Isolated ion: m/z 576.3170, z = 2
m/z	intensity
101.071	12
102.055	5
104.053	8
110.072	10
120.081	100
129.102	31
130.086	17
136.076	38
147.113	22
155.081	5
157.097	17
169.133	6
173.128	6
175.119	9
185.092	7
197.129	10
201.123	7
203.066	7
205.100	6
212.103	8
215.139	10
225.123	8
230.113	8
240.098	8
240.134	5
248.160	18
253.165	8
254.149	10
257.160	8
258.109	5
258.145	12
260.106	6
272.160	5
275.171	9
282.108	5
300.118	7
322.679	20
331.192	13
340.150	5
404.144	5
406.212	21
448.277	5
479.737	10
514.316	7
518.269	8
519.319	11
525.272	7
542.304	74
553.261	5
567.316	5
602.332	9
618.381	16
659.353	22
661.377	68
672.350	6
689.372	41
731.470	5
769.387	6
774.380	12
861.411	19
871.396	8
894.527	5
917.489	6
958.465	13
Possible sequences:
- QEYIVATVTK, probability 0.99
Mods: none | Formula: C52H86N12O17 | Monoisotopic mass: 1150.6234 Da | Mass error: -3.4 ppm | Matched intensity: 26% | Cleavages seen: 7 of 9 | Protein's organism: Drosophila melanogaster
Peak labels: 136.076 imm. Y | 129.102 y1-H2O | 147.113 y1 | 248.160 y2 | 130.086 y1-NH3 | 618.381 y6 | 101.071 a1 | 519.319 y5 | 254.149 int. VAT-H2O | 240.098 b2-H2O | 230.113 a2 | 894.527 y8 | 731.470 y7 | 102.055 imm. E | 448.277 y4 | 272.160 int. VAT | 258.109 b2 | 404.144 b3-NH3 | 567.316 prec-H2O++

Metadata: Sample origin: Drosophila melanogaster. The proteins were cleaved with trypsin. Spectra were recorded on Q Exactive using HCD fragmentation.